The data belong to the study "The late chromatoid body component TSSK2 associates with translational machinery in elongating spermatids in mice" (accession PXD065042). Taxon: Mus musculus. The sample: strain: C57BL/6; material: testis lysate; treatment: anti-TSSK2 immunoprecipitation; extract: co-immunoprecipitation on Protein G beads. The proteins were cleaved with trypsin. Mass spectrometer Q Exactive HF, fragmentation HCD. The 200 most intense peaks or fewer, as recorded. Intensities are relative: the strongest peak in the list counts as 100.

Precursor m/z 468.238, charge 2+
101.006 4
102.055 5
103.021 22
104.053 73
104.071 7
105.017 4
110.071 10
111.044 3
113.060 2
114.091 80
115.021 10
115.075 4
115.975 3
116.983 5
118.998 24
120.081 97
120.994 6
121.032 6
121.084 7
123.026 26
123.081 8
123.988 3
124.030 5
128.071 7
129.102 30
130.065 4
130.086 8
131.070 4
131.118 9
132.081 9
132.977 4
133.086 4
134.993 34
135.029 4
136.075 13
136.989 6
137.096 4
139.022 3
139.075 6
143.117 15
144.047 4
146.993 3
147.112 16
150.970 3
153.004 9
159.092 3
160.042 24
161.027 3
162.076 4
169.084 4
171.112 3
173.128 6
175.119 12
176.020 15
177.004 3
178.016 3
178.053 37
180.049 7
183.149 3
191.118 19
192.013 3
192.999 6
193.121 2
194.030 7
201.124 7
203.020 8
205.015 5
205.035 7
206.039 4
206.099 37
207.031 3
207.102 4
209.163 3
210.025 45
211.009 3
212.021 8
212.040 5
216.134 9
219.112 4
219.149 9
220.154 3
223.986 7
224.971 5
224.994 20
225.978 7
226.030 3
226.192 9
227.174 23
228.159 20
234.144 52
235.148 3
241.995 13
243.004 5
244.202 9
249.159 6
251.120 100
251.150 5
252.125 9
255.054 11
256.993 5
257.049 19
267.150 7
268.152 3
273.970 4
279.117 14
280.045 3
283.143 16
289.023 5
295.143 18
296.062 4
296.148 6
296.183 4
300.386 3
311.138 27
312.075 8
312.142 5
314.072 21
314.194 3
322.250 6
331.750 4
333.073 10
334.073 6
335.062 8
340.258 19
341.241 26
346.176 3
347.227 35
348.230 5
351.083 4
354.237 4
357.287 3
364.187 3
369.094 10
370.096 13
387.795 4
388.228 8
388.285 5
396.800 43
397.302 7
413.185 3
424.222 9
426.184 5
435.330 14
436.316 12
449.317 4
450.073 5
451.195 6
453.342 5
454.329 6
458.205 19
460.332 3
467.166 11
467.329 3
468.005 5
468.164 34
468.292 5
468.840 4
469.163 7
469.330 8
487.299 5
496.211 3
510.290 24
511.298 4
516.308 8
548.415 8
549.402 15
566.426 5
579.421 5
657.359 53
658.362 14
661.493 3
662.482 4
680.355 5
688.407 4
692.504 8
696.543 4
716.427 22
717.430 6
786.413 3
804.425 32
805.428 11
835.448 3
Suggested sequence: MFFYLSK [near certain]
Modified residues: none
Calculated mass: 934.4623 Da
Matched intensity: 32%
Bond coverage: 6 of 6
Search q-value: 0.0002
Neutral mass: 934.461 Da
Residues the ladder does not order: none
What each peak is: 104.053 is immonium M, 120.081 is immonium F, 121.084 is immonium F 13C, 129.102 is y1-H2O, 130.086 is y1-NH3, 136.075 is immonium Y, 147.112 is y1, 216.134 is y2-H2O, 234.144 is y2, 235.148 is y2 13C, 251.120 is a2, 252.125 is a2 13C, 279.117 is b2, 346.176 is int(YLS-H2O), 347.227 is y3, 348.230 is y3 13C, 364.187 is int(YLS), 424.222 is int(FYL), 426.184 is b3, 458.205 is int(FFY), 510.290 is y4, 511.298 is y4 13C, 657.359 is y5, 658.362 is y5 13C, 786.413 is y6-H2O, 804.425 is y6, 805.428 is y6 13C